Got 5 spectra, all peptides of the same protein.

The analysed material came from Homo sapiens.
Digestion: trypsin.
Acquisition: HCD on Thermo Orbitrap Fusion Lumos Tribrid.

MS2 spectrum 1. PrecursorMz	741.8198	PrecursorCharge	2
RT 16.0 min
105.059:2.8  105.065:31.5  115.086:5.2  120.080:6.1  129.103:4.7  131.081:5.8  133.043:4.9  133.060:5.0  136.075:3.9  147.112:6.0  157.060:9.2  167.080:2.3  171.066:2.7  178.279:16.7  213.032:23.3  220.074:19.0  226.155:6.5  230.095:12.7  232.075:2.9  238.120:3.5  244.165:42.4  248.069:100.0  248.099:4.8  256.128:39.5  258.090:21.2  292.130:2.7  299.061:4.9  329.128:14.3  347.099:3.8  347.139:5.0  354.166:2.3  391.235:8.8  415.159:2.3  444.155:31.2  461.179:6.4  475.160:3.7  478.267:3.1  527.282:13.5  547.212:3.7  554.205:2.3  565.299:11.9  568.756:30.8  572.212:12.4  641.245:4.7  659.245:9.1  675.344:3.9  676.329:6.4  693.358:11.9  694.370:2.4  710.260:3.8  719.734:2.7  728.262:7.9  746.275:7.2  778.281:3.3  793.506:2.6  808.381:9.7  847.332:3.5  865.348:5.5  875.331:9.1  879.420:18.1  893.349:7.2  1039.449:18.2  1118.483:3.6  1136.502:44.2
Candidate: SC(+57.02)VPC(+57.02)ADQSSFPK (confident)
Matched peaks: 147.112 is y(1), 244.165 is y(2), 391.235 is y(3), 478.267 is y(4), 565.299 is y(5), 693.358 is y(6), 808.381 is y(7), 879.420 is y(8), 1039.449 is y(9), 1136.502 is y(10), 568.756 is y(10) 2+, 248.069 is b(2), 347.139 is b(3), 129.103 is y(1)-H2O, 226.155 is y(2)-H2O, 675.344 is y(6)-H2O, 676.329 is y(6)-NH3, 1118.483 is y(10)-H2O, 329.128 is b(3)-H2O, 220.074 is a(2), 230.095 is int PC(+57.02)-CO, 232.075 is int C(+57.02)A, 258.090 is int PC(+57.02), 347.099 is int C(+57.02)AD, 444.155 is int PC(+57.02)AD, 475.160 is int C(+57.02)ADQ, 572.212 is int PC(+57.02)ADQ, 659.245 is int PC(+57.02)ADQS, 120.080 is F immonium, 133.043 is C(cam) immonium

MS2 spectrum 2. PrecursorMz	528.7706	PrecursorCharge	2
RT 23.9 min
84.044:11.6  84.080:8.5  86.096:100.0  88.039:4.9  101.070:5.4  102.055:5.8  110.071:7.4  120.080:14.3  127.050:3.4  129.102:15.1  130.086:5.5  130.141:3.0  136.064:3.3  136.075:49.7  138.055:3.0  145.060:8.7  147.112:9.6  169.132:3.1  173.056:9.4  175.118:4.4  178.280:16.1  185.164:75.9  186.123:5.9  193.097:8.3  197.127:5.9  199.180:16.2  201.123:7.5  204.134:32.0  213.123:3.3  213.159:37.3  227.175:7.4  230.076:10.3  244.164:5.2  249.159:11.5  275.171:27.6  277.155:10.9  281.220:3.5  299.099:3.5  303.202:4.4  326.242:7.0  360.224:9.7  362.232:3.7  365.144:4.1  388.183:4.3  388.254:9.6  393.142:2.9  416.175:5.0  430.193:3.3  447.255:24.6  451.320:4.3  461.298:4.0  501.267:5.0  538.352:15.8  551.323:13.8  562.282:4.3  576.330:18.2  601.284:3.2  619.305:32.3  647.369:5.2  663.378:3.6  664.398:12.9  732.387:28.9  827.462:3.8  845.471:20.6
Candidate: DGGYLYIAGK (confident)
Matched peaks: 147.112 is y(1), 204.134 is y(2), 275.171 is y(3), 388.254 is y(4), 551.323 is y(5), 664.398 is y(6), 827.462 is y(7), 173.056 is b(2), 230.076 is b(3), 393.142 is b(4), 129.102 is y(1)-H2O, 130.086 is y(1)-NH3, 186.123 is y(2)-H2O, 647.369 is y(6)-NH3, 88.039 is a(1), 145.060 is a(2), 365.144 is a(4), 84.080 is K-NH3 immonium, 86.096 is L/I immonium, 136.075 is Y immonium

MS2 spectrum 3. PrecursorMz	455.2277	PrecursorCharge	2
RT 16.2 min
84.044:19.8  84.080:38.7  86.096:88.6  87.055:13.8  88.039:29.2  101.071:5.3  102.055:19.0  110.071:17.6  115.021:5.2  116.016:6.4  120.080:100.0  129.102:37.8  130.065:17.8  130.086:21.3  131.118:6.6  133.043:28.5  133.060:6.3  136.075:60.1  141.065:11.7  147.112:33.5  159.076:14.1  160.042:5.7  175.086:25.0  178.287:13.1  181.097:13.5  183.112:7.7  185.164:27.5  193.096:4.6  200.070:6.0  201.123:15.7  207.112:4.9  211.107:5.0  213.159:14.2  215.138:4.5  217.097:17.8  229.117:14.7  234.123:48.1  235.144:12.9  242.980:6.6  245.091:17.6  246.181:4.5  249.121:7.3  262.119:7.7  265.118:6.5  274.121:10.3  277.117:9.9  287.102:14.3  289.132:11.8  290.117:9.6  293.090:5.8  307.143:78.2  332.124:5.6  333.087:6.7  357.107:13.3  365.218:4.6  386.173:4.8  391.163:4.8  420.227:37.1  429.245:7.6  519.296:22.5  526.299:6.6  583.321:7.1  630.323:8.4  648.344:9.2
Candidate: NFEVLC(+57.02)K (confident)
Matched peaks: 147.112 is y(1), 307.143 is y(2), 420.227 is y(3), 519.296 is y(4), 648.344 is y(5), 262.119 is b(2), 391.163 is b(3), 129.102 is y(1)-H2O, 130.086 is y(1)-NH3, 289.132 is y(2)-H2O, 290.117 is y(2)-NH3, 630.323 is y(5)-H2O, 245.091 is b(2)-NH3, 87.055 is a(1), 234.123 is a(2), 185.164 is int VL-CO, 201.123 is int EV-CO, 211.107 is int EV-H2O, 213.159 is int VL, 229.117 is int EV, 249.121 is int FE-CO, 274.121 is int LC(+57.02), 277.117 is int FE, 84.044 is E-H2O immonium, 84.080 is K-NH3 immonium, 86.096 is L/I immonium, 102.055 is E immonium, 120.080 is F immonium, 133.043 is C(cam) immonium

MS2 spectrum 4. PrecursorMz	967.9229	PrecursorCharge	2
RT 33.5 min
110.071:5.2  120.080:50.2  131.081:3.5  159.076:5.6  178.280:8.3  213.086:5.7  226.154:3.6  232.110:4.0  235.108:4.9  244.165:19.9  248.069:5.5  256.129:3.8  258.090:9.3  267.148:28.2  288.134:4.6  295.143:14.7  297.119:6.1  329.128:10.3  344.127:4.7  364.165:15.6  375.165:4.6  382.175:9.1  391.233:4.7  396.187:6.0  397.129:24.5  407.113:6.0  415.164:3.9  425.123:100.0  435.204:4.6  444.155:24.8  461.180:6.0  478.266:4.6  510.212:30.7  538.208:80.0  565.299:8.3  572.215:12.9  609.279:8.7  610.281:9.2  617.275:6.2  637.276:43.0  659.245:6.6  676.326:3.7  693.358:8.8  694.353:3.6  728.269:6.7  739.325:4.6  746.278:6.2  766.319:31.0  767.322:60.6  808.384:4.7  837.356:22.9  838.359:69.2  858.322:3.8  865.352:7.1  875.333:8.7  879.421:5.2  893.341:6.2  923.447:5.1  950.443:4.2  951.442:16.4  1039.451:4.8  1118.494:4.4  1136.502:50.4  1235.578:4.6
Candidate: FFSASC(+57.02)VPC(+57.02)ADQSSFPK (confident)
Matched peaks: 244.165 is y(2), 391.233 is y(3), 478.266 is y(4), 565.299 is y(5), 693.358 is y(6), 808.384 is y(7), 879.421 is y(8), 1039.451 is y(9), 1136.502 is y(10), 1235.578 is y(11), 295.143 is b(2), 382.175 is b(3), 226.154 is y(2)-H2O, 676.326 is y(6)-NH3, 1118.494 is y(10)-H2O, 609.279 is y(11)-H2O 2+, 364.165 is b(3)-H2O, 435.204 is b(4)-H2O, 267.148 is a(2), 329.128 is int PC(+57.02)A, 444.155 is int PC(+57.02)AD, 572.215 is int PC(+57.02)ADQ, 659.245 is int PC(+57.02)ADQS, 120.080 is F immonium

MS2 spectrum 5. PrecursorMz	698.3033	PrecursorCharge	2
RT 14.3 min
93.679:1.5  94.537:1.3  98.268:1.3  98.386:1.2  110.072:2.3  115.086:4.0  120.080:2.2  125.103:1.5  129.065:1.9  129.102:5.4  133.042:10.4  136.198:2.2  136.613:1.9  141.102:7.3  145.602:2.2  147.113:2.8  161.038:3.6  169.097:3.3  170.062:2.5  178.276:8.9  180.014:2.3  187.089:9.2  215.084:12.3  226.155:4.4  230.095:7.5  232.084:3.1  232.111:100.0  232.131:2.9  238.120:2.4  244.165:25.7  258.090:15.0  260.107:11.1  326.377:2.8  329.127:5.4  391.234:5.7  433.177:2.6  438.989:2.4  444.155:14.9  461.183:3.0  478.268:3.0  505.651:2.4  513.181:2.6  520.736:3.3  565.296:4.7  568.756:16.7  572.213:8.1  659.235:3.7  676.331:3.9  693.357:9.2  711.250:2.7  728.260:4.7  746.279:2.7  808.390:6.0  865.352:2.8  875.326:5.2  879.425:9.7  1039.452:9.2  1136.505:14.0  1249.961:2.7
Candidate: C(+57.02)VPC(+57.02)ADQSSFPK (confident)
Matched peaks: 147.113 is y(1), 244.165 is y(2), 391.234 is y(3), 478.268 is y(4), 565.296 is y(5), 693.357 is y(6), 808.390 is y(7), 879.425 is y(8), 1039.452 is y(9), 1136.505 is y(10), 568.756 is y(10) 2+, 260.107 is b(2), 129.102 is y(1)-H2O, 226.155 is y(2)-H2O, 676.331 is y(6)-NH3, 133.042 is a(1), 232.111 is a(2), 230.095 is int PC(+57.02)-CO, 258.090 is int PC(+57.02), 329.127 is int PC(+57.02)A, 444.155 is int PC(+57.02)AD, 572.213 is int PC(+57.02)ADQ, 120.080 is F immonium

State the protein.
Serotransferrin (TF, Q29443, Bos taurus).

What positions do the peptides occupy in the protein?
FFSASCVPCADQSSFPK (171-187), SCVPCADQSSFPK (175-187), CVPCADQSSFPK (176-187), DGGYLYIAGK (414-423), NFEVLCK (584-590).

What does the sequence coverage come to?
In residues: 34 of 704, or 5%.